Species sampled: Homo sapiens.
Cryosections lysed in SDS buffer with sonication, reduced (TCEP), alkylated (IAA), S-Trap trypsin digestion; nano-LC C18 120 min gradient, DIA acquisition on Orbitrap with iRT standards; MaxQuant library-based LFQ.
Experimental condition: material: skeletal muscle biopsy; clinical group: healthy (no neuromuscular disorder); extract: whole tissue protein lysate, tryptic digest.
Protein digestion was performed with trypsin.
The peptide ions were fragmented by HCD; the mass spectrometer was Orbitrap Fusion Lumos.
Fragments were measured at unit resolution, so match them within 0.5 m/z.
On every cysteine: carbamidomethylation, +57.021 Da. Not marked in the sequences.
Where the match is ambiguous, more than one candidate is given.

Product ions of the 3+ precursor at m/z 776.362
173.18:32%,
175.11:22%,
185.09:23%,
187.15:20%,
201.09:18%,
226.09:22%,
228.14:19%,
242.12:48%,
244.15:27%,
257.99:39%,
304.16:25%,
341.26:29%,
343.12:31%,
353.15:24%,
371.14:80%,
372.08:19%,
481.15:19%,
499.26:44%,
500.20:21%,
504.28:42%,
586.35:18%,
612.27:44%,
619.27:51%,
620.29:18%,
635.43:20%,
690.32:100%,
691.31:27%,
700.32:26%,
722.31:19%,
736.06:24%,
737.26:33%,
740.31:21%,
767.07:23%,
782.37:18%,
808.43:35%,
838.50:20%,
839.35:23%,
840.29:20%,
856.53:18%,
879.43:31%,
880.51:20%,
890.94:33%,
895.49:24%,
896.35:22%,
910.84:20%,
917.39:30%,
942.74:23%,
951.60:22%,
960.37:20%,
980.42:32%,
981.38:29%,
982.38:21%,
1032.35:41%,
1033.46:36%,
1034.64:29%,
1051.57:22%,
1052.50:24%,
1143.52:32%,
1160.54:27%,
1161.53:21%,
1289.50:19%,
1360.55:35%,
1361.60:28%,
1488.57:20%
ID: (+27.99)-NDLQLQVQAEQDNLADAEER 85%
PTMs: formylation on the N-terminus | Chemical formula: C94H151N29O40 | Monoisotopic mass: 2326.0673 Da | Protein: Myosin-7 (MYH7, P12883) | Protein's organism: Homo sapiens | Observed mass: 2326.064 Da | Order not shown by the fragments: N1-D2, N13-L14, A17-E18
Marked peaks: 175.11 [y1 +R], 304.16 [y2 +E], 504.28 [y4 +AE], 619.27 [y5 +D], 690.32 [y6 +A], 917.39 [y8 +NL], 1032.35 [y9 +D], 1160.54 [y10 +Q], 1289.50 [y11 +E], 1360.55 [y12 +A], 1488.57 [y13 +Q], 257.99 [b2 +(+27.99)-ND], 371.14 [b3 +L], 499.26 [b4 +Q], 612.27 [b5 +L], 740.31 [b6 +Q], 839.35 [b7 +V], 353.15 [b3-H2O], 481.15 [b4-H2O], 722.31 [b6-H2O], 343.12 [a3], 372.08 [b3 isotope], 620.29 [y5 isotope], 691.31 [y6 isotope], 1161.53 [y10 isotope], 1361.60 [y12 isotope]